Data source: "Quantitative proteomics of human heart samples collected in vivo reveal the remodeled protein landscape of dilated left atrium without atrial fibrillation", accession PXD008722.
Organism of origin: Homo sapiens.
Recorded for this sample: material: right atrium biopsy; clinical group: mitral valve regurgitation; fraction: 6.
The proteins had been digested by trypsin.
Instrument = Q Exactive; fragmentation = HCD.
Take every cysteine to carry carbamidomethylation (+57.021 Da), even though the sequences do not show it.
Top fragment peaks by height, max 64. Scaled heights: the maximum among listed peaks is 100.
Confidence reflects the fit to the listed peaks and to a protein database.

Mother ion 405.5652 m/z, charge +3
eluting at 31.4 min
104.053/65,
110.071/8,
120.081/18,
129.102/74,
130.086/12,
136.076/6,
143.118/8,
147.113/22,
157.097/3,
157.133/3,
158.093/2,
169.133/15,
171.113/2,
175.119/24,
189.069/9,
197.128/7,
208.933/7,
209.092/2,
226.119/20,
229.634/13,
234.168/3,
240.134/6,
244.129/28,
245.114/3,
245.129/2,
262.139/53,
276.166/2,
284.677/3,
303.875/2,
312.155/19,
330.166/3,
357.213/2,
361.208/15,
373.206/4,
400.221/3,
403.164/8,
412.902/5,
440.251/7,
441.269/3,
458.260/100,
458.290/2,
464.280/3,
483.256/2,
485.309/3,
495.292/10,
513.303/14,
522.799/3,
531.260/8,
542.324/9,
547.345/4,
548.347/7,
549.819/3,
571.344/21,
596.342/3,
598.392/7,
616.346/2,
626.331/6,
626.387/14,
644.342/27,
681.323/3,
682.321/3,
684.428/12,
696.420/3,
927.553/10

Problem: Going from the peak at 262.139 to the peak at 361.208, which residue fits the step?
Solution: The interval measures 99.069 and matches valine (V), residue mass 99.068.

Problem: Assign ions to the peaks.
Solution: 147.113 is y1 +K, 262.139 is y2 +D, 361.208 is y3 +V, 458.260 is y4 +P, 229.634 is y4^2+, 571.344 is y5 +I, 684.428 is y6 +I, 927.553 is y8 +DK, 464.280 is y8^2+, 542.324 is y10^2+ +GV, 189.069 is b2 +MG, 403.164 is b4 +VD, 531.260 is b5 +K, 644.342 is b6 +I, 129.102 is y1-H2O, 130.086 is y1-NH3, 244.129 is y2-H2O, 245.114 is y2-NH3, 440.251 is y4-H2O, 626.331 is b6-H2O, 616.346 is a6, 157.097 is internal GV, 169.133 is internal PV-CO, 197.128 is internal PV, 312.155 is internal PVD, 357.213 is internal DKI, 400.221 is internal GVDK, 104.053 is imm(M), 245.129 is y2-H2O iso1

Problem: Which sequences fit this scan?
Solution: MGVDKIIPVDK
Assignment confidence: 0.99

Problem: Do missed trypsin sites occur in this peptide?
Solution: 1; cleavage was missed after K5.